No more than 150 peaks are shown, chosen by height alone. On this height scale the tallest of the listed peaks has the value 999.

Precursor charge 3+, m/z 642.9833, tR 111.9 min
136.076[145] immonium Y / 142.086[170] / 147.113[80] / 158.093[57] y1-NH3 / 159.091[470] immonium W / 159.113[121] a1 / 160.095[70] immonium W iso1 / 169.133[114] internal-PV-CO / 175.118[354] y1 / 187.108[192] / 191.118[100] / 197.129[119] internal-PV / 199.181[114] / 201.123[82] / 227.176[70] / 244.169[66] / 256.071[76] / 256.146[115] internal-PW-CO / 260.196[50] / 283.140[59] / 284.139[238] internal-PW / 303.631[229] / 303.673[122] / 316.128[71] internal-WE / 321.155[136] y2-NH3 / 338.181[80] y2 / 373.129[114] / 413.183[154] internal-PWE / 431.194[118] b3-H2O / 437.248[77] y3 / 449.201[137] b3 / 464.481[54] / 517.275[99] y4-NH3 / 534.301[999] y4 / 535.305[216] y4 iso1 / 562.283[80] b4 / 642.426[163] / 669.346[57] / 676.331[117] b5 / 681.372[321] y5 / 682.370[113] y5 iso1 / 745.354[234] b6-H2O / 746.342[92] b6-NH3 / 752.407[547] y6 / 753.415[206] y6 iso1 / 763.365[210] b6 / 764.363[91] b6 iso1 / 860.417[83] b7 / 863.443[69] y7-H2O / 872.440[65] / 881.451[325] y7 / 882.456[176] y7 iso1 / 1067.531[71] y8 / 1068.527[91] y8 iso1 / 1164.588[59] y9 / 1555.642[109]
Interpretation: K(cm)FDLNSPWEAFPVYR
Chance of being right: 75%
Precursor neutral mass: 1925.928 Da

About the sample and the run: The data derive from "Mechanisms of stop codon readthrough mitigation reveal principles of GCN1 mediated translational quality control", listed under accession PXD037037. The study covers Caenorhabditis elegans and Homo sapiens. enzyme=trypsin. The peptide ions were fragmented by HCD; the mass spectrometer was Q Exactive HF.